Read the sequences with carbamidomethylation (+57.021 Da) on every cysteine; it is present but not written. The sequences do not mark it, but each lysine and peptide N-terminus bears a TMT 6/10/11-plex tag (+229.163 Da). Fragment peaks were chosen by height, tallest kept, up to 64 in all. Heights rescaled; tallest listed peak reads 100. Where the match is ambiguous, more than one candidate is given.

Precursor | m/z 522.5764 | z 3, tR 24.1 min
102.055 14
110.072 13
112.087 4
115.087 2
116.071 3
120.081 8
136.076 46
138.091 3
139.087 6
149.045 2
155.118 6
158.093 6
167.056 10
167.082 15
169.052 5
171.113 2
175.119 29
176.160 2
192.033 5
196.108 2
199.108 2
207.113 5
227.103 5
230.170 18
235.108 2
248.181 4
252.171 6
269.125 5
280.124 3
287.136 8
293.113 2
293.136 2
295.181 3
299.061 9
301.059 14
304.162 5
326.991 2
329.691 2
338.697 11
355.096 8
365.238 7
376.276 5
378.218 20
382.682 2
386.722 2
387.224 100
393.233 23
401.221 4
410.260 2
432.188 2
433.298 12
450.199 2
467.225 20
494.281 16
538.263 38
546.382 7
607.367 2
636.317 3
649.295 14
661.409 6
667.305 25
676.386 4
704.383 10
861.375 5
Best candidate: YEIS(+79.97)PEAYER
Confidence: firm
PTMs: phosphorylation on S4
Formula: C64[13C]4H102N14[15N]O25P
Cleavages seen: 7 of 9
From protein: Tubulin-folding cofactor B (Tbcb, Q9D1E6)
Position in protein: 107-116
Residues whose order the peaks leave open: E2-S4
Assigned peaks: 136.076 Y immonium, 538.263 y4, 175.119 y1, 667.305 y5, 393.233 b1, 467.225 y3, 230.170 cleaved tag, 494.281 a2, 649.295 y5-H2O, 102.055 E immonium, 704.383 b4-H3PO4, 287.136 y2-NH3, 365.238 a1, 158.093 y1-NH3, 304.162 y2, 207.113 int AY-CO, 227.103 int PE, 112.087 R-NH3 immonium, 199.108 int PE-CO, 382.682 y6^2+, 450.199 y3-NH3, 235.108 int AY, 607.367 a3, 293.113 int YE

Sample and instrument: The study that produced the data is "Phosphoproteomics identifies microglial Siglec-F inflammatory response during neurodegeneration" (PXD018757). The sample analysed here came from Mus musculus. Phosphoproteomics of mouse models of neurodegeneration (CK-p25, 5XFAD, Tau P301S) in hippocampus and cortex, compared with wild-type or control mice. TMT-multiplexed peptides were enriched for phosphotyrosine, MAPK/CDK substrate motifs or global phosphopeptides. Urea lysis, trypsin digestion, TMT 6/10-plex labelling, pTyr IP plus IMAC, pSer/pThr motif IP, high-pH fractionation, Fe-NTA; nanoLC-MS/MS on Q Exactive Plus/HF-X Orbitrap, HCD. Conditions of this sample: method: TMT labelled, phosphopeptide enrichment, LC-MS/MS. Protein cleavage by trypsin. The technique used to fragment the peptides was HCD.